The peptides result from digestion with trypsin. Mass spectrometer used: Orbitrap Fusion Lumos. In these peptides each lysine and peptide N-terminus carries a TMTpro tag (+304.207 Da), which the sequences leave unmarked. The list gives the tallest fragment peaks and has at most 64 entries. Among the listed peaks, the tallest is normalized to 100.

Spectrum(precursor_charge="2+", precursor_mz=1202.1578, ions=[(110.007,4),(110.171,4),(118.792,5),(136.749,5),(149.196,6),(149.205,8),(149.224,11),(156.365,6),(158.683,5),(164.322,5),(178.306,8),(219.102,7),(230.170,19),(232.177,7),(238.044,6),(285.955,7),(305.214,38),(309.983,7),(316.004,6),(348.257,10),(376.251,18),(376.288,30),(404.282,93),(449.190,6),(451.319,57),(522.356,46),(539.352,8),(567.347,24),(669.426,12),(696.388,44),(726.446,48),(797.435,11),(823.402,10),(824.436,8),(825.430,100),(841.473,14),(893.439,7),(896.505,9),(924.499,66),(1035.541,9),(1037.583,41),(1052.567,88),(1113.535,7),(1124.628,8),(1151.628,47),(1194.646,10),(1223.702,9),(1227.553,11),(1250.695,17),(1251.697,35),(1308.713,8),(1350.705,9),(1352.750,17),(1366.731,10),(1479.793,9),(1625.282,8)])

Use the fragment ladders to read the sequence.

The precursor ion at m/z 1202.1578 carries charge 2+, so its neutral mass is 2402.301 Da.

y ions in order from the C-terminus, measured from water plus a proton (19.018):
y1 451.319: +432.301 = K(+304.21)
y2 522.356: +71.037 = A
y3 669.426: +147.070 = F
y4 726.446: +57.020 = G
y5 841.473: +115.027 = D
y7 1052.567: +211.094 = a gap, perhaps N + P
y? 1366.731: +314.164 = a gap of unknown composition
From the final y ion to the whole peptide (MH+): 1036.58 = a gap of unknown composition

b ions in order from the N-terminus, measured from a proton (1.007):
b1 404.282: +403.275 = V with the terminal +304.21
b2 567.347: +163.065 = Y
b3 696.388: +129.041 = E
b4 825.430: +129.042 = E
b5 924.499: +99.069 = V
b6 1037.583: +113.084 = L/I
b7 1151.628: +114.045 = N
b8 1250.695: +99.067 = V

b 1250.695 plus y 1052.567 differs from the neutral mass plus two protons by 101.05 = T

Partial sequence: VYEEVLNVT[211.094]DGFAK. Any L could be I.

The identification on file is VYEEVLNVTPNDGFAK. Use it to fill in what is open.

The gap of 211.094 is PN, calculated 211.096.
Peptide mass: 2402.298 Da (calculated).

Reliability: 0.99
Marked peaks:
| m/z | ion |
|---|---|
| 825.430 | b4 |
| 404.282 | b1 |
| 1052.567 | y7 |
| 924.499 | b5 |
| 451.319 | y1 |
| 726.446 | y4 |
| 1151.628 | b7 |
| 522.356 | y2 |
| 696.388 | b3 |
| 1037.583 | b6 |
| 305.214 | whole tag |
| 376.288 | a1 |
| 567.347 | b2 |
| 1250.695 | b8 |
| 841.473 | y5 |
| 669.426 | y3 |
| 797.435 | a4 |
| 1366.731 | y10 |
| 1035.541 | y7-NH3 |
| 896.505 | a5 |
| 539.352 | a2 |